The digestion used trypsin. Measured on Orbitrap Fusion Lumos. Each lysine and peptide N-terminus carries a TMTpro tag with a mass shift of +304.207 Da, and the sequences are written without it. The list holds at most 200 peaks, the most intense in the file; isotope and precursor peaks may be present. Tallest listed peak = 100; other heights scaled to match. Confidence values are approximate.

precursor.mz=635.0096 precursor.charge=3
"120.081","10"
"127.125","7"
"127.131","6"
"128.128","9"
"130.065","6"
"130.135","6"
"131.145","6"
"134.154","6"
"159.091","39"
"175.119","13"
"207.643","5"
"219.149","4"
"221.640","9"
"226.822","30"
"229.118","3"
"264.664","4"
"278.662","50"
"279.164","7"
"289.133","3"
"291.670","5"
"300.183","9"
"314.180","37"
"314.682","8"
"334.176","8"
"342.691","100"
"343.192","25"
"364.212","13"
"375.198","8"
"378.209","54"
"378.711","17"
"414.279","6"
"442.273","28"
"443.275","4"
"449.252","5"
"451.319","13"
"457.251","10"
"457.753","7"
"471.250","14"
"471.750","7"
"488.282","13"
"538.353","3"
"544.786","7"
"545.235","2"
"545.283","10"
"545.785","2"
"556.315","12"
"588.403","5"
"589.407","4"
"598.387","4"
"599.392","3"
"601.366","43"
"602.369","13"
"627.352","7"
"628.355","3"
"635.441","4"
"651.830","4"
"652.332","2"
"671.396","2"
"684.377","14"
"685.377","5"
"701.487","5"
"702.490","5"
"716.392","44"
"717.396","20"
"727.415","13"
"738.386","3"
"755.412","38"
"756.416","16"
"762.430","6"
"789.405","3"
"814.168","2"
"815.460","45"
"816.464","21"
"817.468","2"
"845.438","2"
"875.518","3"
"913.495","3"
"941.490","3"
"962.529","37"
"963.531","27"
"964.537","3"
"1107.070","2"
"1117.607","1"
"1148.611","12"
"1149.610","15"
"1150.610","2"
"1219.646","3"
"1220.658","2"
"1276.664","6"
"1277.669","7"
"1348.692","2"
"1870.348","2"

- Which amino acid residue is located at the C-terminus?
  The residue is arginine (R).

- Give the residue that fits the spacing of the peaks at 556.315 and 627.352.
  The step is 71.037; alanine (A) has residue mass 71.037 and matches it.

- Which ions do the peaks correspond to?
  175.119 y1 +R
375.198 y3 +AE
488.282 y4 +L
601.366 y5 +L
716.392 y6 +D
815.460 y7 +V
962.529 y8 +F
1148.611 y9 +W
1219.646 y10 +A
1276.664 y11 +G
442.273 b1 +H
221.640 b1²⁺
556.315 b2 +N
278.662 b2²⁺
627.352 b3 +A
314.180 b3²⁺
684.377 b4 +G
342.691 b4²⁺
755.412 b5 +A
378.209 b5²⁺
941.490 b6 +W
471.250 b6²⁺
544.786 b7²⁺ +F
651.830 b9²⁺ +VD
334.176 b4-NH3²⁺
738.386 b5-NH3
414.279 a1
727.415 a5
913.495 a6
229.118 internal DL
120.081 immonium F
159.091 immonium W
127.125 reporter
127.131 reporter
128.128 reporter
130.135 reporter
131.145 reporter
134.154 reporter
279.164 b2²⁺ iso1
314.682 b3²⁺ iso1
343.192 b4²⁺ iso1
378.711 b5²⁺ iso1
443.275 b1 iso1
471.750 b6²⁺ iso1
602.369 y5 iso1
628.355 b3 iso1
652.332 b9²⁺ iso1
685.377 b4 iso1
717.396 y6 iso1
756.416 b5 iso1
816.464 y7 iso1
817.468 y7 iso2
963.531 y8 iso1
964.537 y8 iso2
1149.610 y9 iso1
1150.610 y9 iso2
1220.658 y10 iso1
1277.669 y11 iso1

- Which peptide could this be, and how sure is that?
  HNAGAWFVDLLAER
ID confidence: 99%

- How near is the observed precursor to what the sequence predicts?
  Against the calculated m/z of 635.0097, the error is -0.2 ppm.

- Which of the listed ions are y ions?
  y1, y3, y4, y5, y6, y7, y8, y9, y10 and y11.

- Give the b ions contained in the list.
  b1, b2, b3, b4, b5, b6, b7 and b9.